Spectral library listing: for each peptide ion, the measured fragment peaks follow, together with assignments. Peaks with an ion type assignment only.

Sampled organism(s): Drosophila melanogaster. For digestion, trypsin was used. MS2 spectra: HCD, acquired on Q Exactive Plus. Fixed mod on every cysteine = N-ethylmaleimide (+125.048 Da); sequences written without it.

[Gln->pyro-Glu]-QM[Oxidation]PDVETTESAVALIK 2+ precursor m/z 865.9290
129.102	33	y1-18
130.086	24	y1-17
147.113	37	y1
259.075	52	b2
260.197	30	y2
312.155	48	int. PDV
373.281	25	y3
441.198	50	int. PDVE
444.318	30	y4
471.155	100	b4
542.226	36	a5
570.223	32	b5
727.891	25	y14-18^2+
736.895	60	y14^2+
830.499	30	y8
931.547	46	y9
1032.595	80	y10
How sure: very strong, 99%